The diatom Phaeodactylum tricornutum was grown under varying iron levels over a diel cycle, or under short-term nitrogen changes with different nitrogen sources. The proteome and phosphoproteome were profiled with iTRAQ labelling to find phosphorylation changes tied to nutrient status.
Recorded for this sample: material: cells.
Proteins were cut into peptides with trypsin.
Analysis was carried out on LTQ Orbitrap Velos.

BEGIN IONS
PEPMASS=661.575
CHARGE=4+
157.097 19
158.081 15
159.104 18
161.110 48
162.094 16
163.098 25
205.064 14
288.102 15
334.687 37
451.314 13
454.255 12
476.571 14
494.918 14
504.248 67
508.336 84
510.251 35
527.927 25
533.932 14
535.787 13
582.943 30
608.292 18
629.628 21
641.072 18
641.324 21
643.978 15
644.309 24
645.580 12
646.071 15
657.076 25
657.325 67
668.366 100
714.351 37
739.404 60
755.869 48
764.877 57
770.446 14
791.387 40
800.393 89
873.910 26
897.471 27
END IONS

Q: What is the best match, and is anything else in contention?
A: [iTRAQ8plex]-TQVHHYAGDNTAM[Oxidation]GTAC[Carbamidomethyl]GK[iTRAQ8plex], 99%

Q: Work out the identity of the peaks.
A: [(205.064, "int M[Oxidation]G"), (334.687, "y3(2+)"), (451.314, "y1"), (454.255, "b5(2+)"), (476.571, "b10(3+)"), (508.336, "y2"), (510.251, "b11(3+)"), (533.932, "b12(3+)"), (535.787, "b6(2+)"), (582.943, "b13(3+)"), (645.580, "precursor-CH4SO(4+)"), (657.076, "precursor-H2O(4+)"), (657.325, "b9(2+)"), (668.366, "y3"), (714.351, "b10(2+)"), (739.404, "y4"), (755.869, "b11-H2O(2+)"), (764.877, "b11(2+)"), (770.446, "b4"), (791.387, "b12-H2O(2+)"), (800.393, "b12(2+)"), (873.910, "b13(2+)"), (897.471, "y6")]